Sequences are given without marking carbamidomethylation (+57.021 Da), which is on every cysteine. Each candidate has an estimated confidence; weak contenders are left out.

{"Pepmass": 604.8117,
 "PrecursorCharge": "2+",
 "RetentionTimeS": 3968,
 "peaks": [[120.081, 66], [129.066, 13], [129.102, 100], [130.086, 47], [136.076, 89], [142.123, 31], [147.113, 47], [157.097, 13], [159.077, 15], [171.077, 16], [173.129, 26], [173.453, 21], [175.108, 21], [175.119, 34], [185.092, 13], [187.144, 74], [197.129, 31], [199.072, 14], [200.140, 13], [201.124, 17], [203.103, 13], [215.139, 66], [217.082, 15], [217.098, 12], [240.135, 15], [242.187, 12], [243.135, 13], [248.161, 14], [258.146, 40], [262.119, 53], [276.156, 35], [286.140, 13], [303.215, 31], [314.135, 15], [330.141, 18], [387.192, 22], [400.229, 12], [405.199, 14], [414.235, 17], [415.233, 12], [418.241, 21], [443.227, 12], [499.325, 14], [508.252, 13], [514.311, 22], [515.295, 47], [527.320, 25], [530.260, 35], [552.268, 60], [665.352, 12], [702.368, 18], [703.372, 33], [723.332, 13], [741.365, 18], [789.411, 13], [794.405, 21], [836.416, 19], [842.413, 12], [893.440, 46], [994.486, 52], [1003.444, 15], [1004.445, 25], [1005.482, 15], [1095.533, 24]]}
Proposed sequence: ITTGGNIFEEK - 0.99
Formula: C53H85N13O19; Error: +0.3 ppm; Cleavages seen: 9 of 10; Source protein: DUF4367 domain-containing protein (HMPREF0397_0605, D5RBM0); Location: 194-204; Measured neutral mass: 1207.609 Da; Residues the ladder does not order: G5-N6
Identified fragments: 120.081 = F immonium | 129.102 = y1-H2O | 130.086 = y1-NH3 | 147.113 = y1 | 187.144 = a2 | 197.129 = b2-H2O | 215.139 = b2 | 258.146 = y2-H2O | 276.156 = y2 | 330.141 = internal TGGN | 387.192 = y3-H2O | 405.199 = y3 | 552.268 = y4 | 665.352 = y5 | 836.416 = y7 | 893.440 = y8 | 994.486 = y9 | 1095.533 = y10

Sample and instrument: The sample comes from Fusobacterium nucleatum subsp. nucleatum ATCC 23726. Sample conditions: strain: ATCC 23726; material: cells; genome: NZ_CP028109.1. Proteins were subjected to digestion with trypsin. MS2 spectra: HCD, acquired on Orbitrap Fusion.